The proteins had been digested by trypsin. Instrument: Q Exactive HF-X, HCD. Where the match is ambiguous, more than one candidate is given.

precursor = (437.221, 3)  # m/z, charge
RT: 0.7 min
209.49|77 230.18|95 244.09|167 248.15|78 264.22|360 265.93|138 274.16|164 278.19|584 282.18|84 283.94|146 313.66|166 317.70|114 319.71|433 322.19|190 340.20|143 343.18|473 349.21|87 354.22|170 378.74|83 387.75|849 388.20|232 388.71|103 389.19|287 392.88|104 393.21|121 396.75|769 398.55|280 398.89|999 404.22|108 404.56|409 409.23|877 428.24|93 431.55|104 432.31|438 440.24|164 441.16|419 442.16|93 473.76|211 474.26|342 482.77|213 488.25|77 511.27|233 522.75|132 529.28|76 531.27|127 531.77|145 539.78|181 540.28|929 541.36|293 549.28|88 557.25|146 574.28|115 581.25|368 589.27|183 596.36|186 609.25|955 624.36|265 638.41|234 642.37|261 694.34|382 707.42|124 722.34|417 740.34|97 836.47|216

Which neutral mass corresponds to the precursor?
1308.641 Da [(m/z − 1.00728) × 3].

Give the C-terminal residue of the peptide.
Arginine, written R.

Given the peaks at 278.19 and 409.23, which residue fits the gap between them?
Between the peaks lies a gap of 131.04, matching methionine (M), for which the residue mass is 131.04.

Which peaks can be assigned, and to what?
540.28  y9-H3PO4++
409.23  y3
278.19  y2
319.71  y5++
404.56  parent-H3PO4+++
638.41  y5
836.47  y7-H3PO4
482.77  y8-H3PO4++
589.27  y9++
354.22  y6-H3PO4++
522.75  y8-H2O++
707.42  y6-H3PO4
574.28  b5-H3PO4
431.55  parent-NH3+++
248.15  b2

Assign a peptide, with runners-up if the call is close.
K(+4)DQES(ph)PK(+4)MPR(+6) - secure

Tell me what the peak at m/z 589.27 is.
Peak at m/z 589.27, assigned y9++: the last 9 residues (DQESPKMPR), charge 2+.